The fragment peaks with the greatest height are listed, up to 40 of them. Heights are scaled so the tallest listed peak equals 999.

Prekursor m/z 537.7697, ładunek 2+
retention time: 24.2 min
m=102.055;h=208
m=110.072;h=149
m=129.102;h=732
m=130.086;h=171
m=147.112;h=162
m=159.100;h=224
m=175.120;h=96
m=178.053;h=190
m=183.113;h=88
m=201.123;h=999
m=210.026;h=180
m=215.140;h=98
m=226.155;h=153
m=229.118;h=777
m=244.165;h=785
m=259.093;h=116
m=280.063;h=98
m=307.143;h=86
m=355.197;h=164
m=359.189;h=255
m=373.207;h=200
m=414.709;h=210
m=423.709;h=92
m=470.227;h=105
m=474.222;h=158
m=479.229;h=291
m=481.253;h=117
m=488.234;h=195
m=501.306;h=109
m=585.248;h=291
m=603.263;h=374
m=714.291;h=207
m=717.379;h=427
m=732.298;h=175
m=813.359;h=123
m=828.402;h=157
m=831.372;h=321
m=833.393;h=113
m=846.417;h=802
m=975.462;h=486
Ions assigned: {"147.11": "y1", "244.17": "y2", "373.21": "y3", "501.31": "y4", "717.38": "y6", "359.19": "y6++", "846.42": "y7", "423.71": "y7++", "975.46": "y8", "488.23": "y8++", "229.12": "b2", "831.37": "b7", "129.10": "y1-H2O", "130.09": "y1-NH3", "226.16": "y2-H2O", "355.20": "y3-H2O", "828.40": "y7-H2O", "414.71": "y7-H2O++", "479.23": "y8-H2O++", "813.36": "b7-H2O", "201.12": "a2", "259.09": "internal EE", "474.22": "internal ESEK", "102.06": "immonium E"}
Match: VEESEKEPK
Certainty: secure, 99%
Alternatives: none close
Mods: none
Theoretical neutral mass: 1073.5241 Da
Precursor error: +0.7 ppm
Matched intensity: 76%
Bond coverage: 7 of 8
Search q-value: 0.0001
Precursor neutral mass: 1073.525 Da

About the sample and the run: Protein digestion was performed with trypsin. Instrument = Q Exactive; fragmentation = HCD.